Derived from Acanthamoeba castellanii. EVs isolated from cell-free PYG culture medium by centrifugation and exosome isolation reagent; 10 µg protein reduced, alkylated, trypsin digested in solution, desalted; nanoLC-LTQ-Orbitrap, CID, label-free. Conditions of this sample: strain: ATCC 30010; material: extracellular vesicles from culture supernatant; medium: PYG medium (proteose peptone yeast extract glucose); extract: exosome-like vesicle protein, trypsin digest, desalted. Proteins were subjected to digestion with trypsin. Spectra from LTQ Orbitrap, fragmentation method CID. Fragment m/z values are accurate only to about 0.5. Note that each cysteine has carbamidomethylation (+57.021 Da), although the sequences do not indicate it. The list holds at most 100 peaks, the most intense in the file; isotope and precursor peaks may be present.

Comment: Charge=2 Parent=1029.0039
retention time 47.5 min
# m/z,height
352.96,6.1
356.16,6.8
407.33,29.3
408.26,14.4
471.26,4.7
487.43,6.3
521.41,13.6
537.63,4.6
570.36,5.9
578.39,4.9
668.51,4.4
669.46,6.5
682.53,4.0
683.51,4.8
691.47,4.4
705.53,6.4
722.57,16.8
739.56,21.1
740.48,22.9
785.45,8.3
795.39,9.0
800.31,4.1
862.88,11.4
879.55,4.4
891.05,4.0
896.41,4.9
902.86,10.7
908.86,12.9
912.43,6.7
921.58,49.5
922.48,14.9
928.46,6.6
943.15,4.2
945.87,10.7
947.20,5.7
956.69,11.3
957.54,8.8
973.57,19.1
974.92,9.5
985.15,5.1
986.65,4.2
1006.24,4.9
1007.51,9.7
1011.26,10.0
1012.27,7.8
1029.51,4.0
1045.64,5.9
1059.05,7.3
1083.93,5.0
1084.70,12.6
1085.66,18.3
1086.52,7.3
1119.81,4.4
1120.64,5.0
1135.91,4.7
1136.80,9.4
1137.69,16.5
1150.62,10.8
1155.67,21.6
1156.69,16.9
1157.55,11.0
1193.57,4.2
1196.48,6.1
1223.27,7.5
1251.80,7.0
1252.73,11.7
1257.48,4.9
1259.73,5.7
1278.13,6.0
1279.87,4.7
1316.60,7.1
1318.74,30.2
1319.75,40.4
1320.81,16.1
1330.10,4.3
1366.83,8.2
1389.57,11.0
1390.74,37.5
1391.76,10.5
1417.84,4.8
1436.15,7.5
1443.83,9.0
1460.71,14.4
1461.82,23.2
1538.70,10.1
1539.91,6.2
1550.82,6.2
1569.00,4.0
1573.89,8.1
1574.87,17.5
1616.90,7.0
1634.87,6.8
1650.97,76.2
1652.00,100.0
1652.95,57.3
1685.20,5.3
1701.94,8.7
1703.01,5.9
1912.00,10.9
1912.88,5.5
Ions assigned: 407.33 y3 +PYK, 691.47 y6 +GNI, 921.58 y8 +DD, 1084.70 y9 +Y, 1155.67 y10 +A, 578.39 y10^2, 1318.74 y11 +Y, 1460.71 y13 +AA, 1573.89 y14 +L, 1701.94 y15 +Q, 668.51 b6, 739.56 b7 +A, 973.57 b9 +YA, 1136.80 b10 +Y, 1251.80 b11 +D, 1366.83 b12 +D, 1650.97 b15 +GNI, 1137.69 y10-H2O, 1443.83 y13-NH3, 722.57 b7-NH3, 956.69 b9-NH3, 1119.81 b10-NH3, 922.48 y8+i, 957.54 b9-NH3+i, 1156.69 y10+i, 1703.01 y15+i
Rank 1: NQIQLAAYAYDDGNIPYK (almost certain)
Calculated mass: 2055.9902 Da
Mass error: +1.5 ppm
Explained intensity: 35%
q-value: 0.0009
Taxon: Acanthamoeba castellanii
Precursor neutral mass: 2055.993 Da
Order taken from the database: N1-I3, G13-I15, P16-K18